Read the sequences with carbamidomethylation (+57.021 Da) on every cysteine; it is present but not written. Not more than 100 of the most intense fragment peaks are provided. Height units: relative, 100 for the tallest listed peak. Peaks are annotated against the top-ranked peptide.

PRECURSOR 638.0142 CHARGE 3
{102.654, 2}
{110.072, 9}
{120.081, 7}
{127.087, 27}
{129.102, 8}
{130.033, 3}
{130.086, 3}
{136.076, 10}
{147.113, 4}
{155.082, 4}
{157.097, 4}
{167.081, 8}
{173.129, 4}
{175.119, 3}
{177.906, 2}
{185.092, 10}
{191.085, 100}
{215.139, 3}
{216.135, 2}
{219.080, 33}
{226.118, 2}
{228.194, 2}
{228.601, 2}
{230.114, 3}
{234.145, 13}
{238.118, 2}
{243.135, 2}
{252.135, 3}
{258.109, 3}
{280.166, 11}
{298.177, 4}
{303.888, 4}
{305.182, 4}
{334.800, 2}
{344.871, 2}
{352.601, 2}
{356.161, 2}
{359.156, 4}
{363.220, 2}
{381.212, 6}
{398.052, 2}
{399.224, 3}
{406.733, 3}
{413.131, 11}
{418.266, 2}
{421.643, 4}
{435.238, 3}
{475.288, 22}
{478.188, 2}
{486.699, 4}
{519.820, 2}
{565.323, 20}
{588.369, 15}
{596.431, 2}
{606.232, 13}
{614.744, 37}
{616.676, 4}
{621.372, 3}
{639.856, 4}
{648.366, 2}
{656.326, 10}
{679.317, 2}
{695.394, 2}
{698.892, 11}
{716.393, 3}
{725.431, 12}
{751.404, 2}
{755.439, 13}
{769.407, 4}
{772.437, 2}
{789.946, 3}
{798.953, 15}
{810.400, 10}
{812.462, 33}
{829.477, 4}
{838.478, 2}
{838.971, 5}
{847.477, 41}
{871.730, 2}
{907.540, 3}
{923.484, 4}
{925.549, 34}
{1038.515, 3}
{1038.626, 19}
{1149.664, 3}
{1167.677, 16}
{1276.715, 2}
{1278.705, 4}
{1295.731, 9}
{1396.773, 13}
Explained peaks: 147.113 is y1; 234.145 is y2; 305.182 is y3; 418.266 is y4; 475.288 is y5; 588.369 is y6; 725.431 is y7; 363.220 is y7^2; 812.462 is y8; 406.733 is y8^2; 925.549 is y9; 1038.626 is y10; 519.820 is y10^2; 1167.677 is y11; 1295.731 is y12; 648.366 is y12^2; 1396.773 is y13; 698.892 is y13^2; 755.439 is y14^2; 798.953 is y15^2; 847.477 is y16^2; 565.323 is y16^3; 219.080 is b2; 129.102 is y1-H2O; 130.086 is y1-NH3; 216.135 is y2-H2O; 907.540 is y9-H2O; 1149.664 is y11-H2O; 1278.705 is y12-NH3; 639.856 is y12-NH3^2; 789.946 is y15-H2O^2; 838.478 is y16-H2O^2; 838.971 is y16-NH3^2; 155.082 is b2-CH4SO; 252.135 is b3-CH4SO; 810.400 is b8-CH4SO; 923.484 is b9-CH4SO; 191.085 is a2; 616.676 is p-CH4SO^3; 157.097 is int(PS-CO); 167.081 is int(PS-H2O); 185.092 is int(PS); 215.139 is int(LT); 230.114 is int(TQ); 243.135 is int(EI); 258.109 is int(QE); 280.166 is int(PSL-H2O); 298.177 is int(PSL); 359.156 is int(TQE); 399.224 is int(PSLT); 656.326 is int(PSLTQE); 110.072 is imm H
Candidate: M(ox)APSLTQEILSHLGLASK
Match probability: 99%
Formula: C83H142N22O27S; Explained intensity: 75%; Species: Homo sapiens; Measured neutral mass: 1911.021 Da; Residues the ladder does not order: M1-A2

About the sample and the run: The origin of the sample is Homo sapiens. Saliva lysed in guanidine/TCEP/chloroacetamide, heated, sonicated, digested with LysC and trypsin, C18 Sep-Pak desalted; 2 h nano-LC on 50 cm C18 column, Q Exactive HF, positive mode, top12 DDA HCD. Recorded for this sample: material: stimulated saliva; extract: LysC and trypsin digest; method: nano-LC C18 reversed phase, Q Exactive HF, top12 DDA HCD. The proteins were cleaved with trypsin. The experiment used HCD for fragmentation.